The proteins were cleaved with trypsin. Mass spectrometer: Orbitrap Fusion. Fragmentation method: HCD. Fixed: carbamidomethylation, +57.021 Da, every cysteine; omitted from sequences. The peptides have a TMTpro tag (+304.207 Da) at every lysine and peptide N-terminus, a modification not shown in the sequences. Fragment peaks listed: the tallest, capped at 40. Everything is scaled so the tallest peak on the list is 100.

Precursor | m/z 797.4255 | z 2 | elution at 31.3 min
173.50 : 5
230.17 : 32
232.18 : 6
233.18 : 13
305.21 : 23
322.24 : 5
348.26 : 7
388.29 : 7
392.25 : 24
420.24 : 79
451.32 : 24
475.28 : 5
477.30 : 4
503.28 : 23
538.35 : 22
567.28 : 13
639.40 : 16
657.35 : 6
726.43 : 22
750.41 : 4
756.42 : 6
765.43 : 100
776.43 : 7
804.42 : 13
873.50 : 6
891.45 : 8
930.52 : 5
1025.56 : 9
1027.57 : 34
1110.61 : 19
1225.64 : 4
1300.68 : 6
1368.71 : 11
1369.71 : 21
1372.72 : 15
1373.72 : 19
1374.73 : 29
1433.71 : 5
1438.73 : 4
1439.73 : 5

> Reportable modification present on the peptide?
Modified: yes (oxidation on M2).

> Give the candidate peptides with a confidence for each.
1. DM(ox)PGFSTSK [secure, 99%]

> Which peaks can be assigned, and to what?
y1: 451.32
y2: 538.35
y3: 639.40
y4: 726.43
y5: 873.50
y6: 930.52
y7: 1027.57
b1: 420.24
b2: 567.28
y8-CH4SO: 1110.61
b2-CH4SO: 503.28
b4-CH4SO: 657.35
b5-CH4SO: 804.42
b6-CH4SO: 891.45
a1: 392.25
precursor-CH4SO++: 765.43
cleaved tag: 305.21

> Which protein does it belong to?
Isovaleryl-CoA dehydrogenase, mitochondrial (Ivd, P12007), residues 231 to 239.

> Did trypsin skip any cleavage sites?
None present.